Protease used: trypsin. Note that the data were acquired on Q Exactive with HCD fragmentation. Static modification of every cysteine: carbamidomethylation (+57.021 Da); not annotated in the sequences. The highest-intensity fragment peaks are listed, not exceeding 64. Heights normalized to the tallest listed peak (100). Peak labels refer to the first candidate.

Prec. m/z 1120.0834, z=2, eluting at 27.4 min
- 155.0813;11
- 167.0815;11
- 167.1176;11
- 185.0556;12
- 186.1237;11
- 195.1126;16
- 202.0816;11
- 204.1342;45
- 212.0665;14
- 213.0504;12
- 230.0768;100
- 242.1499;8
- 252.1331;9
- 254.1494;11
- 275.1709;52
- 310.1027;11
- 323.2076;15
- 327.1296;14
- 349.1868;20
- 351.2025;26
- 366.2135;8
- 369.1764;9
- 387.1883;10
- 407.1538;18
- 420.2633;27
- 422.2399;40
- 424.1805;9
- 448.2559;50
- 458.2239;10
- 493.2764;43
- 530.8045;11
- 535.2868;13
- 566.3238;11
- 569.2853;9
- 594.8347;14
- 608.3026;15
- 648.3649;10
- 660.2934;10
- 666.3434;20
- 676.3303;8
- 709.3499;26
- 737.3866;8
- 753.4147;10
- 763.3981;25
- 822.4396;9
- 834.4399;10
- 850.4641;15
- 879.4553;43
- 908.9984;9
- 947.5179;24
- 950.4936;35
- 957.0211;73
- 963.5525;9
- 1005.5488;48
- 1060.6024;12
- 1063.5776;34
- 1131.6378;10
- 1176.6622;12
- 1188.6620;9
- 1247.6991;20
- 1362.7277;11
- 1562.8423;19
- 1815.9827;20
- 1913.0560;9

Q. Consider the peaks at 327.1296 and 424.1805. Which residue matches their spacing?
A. It works out to 97.0509, which fits proline (P) (residue mass 97.0528).

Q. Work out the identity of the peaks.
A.
204.13 → y2 +GK
275.17 → y3 +A
422.24 → y4 +F
493.28 → y5 +A
608.30 → y6 +D
709.35 → y7 +T
822.44 → y8 +L
879.46 → y9 +G
950.49 → y10 +A
1063.58 → y11 +L
1176.66 → y12 +I
1247.70 → y13 +A
1362.73 → y14 +D
1562.84 → y16 +SL
1815.98 → y19 +PGV
957.02 → y20^2+ +P
1005.55 → y21^2+ +P
230.08 → b2 +DN
327.13 → b3 +P
424.18 → b4 +P
186.12 → y2-H2O
212.07 → b2-H2O
213.05 → b2-NH3
310.10 → b3-NH3
407.15 → b4-NH3
660.29 → b7-NH3
202.08 → a2
155.08 → int. PG
167.12 → int. PP-CO
195.11 → int. PP
242.15 → int. LAG
252.13 → int. PPG
254.15 → int. PGV
349.19 → int. PPPG
351.20 → int. PPGV
387.19 → int. SLDA
448.26 → int. PPPGV
535.29 → int. PPPGVS

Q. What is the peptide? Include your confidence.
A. DNPPPGVSLDAILAGLTDAFAGK
Assignment confidence: very high, 99%

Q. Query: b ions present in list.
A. b2, b3 and b4.